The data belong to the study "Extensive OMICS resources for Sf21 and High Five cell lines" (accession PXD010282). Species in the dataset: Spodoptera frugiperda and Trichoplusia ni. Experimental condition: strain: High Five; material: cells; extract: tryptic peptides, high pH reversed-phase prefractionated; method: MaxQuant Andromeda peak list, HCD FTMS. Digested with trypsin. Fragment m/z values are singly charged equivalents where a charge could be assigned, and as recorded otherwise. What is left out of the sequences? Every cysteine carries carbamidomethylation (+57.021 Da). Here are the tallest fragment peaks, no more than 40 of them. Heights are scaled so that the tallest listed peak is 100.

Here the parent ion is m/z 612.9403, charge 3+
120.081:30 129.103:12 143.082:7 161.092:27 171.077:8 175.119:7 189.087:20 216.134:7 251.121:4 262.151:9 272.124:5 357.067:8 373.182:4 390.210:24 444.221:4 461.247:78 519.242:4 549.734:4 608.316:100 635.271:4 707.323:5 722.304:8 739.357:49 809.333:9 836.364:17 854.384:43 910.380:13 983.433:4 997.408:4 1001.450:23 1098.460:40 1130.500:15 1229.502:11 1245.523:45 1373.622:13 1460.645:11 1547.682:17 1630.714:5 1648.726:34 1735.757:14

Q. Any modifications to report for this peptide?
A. None to report.

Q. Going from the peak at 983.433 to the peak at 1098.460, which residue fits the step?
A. Gap of 115.027 observed, consistent with residue mass 115.027 for aspartate (D).

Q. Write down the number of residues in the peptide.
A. Number of residues: 16.

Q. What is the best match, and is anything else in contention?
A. TSTSSKDEFDMFAQSR
Certainty: almost certain, 99%

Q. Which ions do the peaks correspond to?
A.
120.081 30 Imm-F
129.103 12 ?
143.082 7 ?
161.092 27 a2
171.077 8 b2-H2O
175.119 7 y1
189.087 20 b2
216.134 7 internal SK
251.121 4 ?
262.151 9 y2
272.124 5 b3-H2O
357.067 8 ?
373.182 4 y3-NH3
390.210 24 y3
444.221 4 y4-NH3
461.247 78 y4
519.242 4 ?
549.734 4 b10++
608.316 100 y5
635.271 4 ?
707.323 5 b7
722.304 8 ?
739.357 49 y6
809.333 9 ?
836.364 17 b8
854.384 43 y7
910.380 13 ?
983.433 4 b9
997.408 4 ?
1001.450 23 y8
1098.460 40 b10
1130.500 15 y9
1229.502 11 b11
1245.523 45 y10
1373.622 13 y11
1460.645 11 y12
1547.682 17 y13
1630.714 5 y14-H2O
1648.726 34 y14
1735.757 14 y15

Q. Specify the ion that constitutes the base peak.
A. The ion y5 gives the peak at m/z 608.316; it corresponds to the last 5 residues (FAQSR), charge 1+.

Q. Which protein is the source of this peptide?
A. LOW QUALITY PROTEIN: TOM1-like protein 2 (LOC113507821, A0A7E5X2D8, Trichoplusia ni), residues 369 to 384 (not unique: other genes encoding it, 1).

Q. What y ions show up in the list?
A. y1, y2, y3, y4, y5, y6, y7, y8, y9, y10, y11, y12, y13, y14 and y15.